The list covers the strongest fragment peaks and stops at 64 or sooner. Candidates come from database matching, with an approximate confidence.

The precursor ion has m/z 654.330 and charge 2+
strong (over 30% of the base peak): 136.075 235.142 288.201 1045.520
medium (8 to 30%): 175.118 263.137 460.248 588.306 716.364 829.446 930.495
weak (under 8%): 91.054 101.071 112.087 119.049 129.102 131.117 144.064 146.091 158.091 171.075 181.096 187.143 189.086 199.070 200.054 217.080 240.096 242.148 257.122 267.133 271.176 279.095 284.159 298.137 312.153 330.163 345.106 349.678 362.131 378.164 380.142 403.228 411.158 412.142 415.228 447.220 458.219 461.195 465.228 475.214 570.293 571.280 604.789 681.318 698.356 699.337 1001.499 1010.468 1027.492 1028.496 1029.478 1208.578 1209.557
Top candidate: VYN[Deamidated]TIQQGDLR
Match confidence: 99%
PTMs: deamidation on N3
Cleavages seen: 10 of 10
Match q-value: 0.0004
Organism: Nitrospira moscoviensis
Precursor neutral mass: 1306.645 Da
Peak labels:
175.118 → y1
288.201 → y2
403.228 → y3
460.248 → y4
588.306 → y5
716.364 → y6
829.446 → y7
415.228 → y7++
930.495 → y8
1045.520 → y9
1208.578 → y10
263.137 → b2
378.164 → b3
158.091 → y1-NH3
271.176 → y2-NH3
570.293 → y5-H2O
571.280 → y5-NH3
698.356 → y6-H2O
699.337 → y6-NH3
349.678 → y6-H2O++
1028.496 → y9-NH3
461.195 → b4-H2O
235.142 → a2
189.086 → int(N[Deamidated]T-CO)
199.070 → int(N[Deamidated]T-H2O)
217.080 → int(N[Deamidated]T)
242.148 → int(IQ)
257.122 → int(QQ)
279.095 → int(YN[Deamidated])
312.153 → int(N[Deamidated]TI-H2O)
330.163 → int(N[Deamidated]TI)
362.131 → int(YN[Deamidated]T-H2O)
380.142 → int(YN[Deamidated]T)
458.219 → int(N[Deamidated]TIQ)
101.071 → Q immonium
112.087 → R-NH3 immonium
136.075 → Y immonium

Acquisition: This one is from Nitrospira moscoviensis. Sample details: run type: fraction series; strain: M-1; genome: NZ_CP011801.1; material: cells; medium: NOB mineral salts medium with nitrite; setting: membrane bioreactor, steady state; extract: soluble protein fraction, high pH reversed-phase fractionated; fraction: high pH fraction 2. The peptides result from digestion with trypsin. The measurements were made on Q Exactive.